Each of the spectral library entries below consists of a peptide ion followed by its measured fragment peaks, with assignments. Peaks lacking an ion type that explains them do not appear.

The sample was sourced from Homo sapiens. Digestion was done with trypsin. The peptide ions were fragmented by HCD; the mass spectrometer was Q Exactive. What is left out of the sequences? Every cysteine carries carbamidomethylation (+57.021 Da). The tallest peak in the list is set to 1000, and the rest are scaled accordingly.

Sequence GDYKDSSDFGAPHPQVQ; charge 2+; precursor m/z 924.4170
• 136.0765 → 499 = imm Y
• 147.0773 → 100 = y1
• 207.1256 → 129 = internal PH-CO
• 226.1200 → 727 = internal PQ
• 235.1211 → 169 = internal PH
• 246.1464 → 191 = y2
• 292.1672 → 237 = internal YK
• 308.1259 → 262 = a3
• 325.1888 → 387 = internal PQV
• 336.1197 → 115 = b3
• 363.1779 → 75 = internal HPQ
• 407.1952 → 89 = internal DYK
• 446.2077 → 83 = b4-H2O
• 454.2316 → 148 = y4-NH3
• 464.2194 → 85 = b4
• 471.2595 → 1000 = y4
• 559.3019 → 85 = internal PHPQV
• 579.2440 → 249 = b5
• 666.2744 → 92 = b6
• 689.2891 → 75 = b13^2
• 705.3723 → 440 = y6
• 756.8590 → 176 = y14^2
• 776.4142 → 80 = y7
• 801.8464 → 107 = b15^2
• 833.4302 → 189 = y8
• 838.3901 → 188 = y15^2
• 851.3985 → 88 = b16^2
• 868.3315 → 167 = b8
• 915.9195 → 127 = precursor-NH3^2
• 980.5008 → 343 = y9
• 1095.5227 → 182 = y10
• 1143.4703 → 140 = b11
• 1182.5565 → 145 = y11
• 1269.5931 → 254 = y12
• 1359.5789 → 95 = b13-H2O
• 1367.5994 → 100 = y13-NH3
• 1377.5792 → 368 = b13
• 1384.6227 → 452 = y13
Reliability: 99%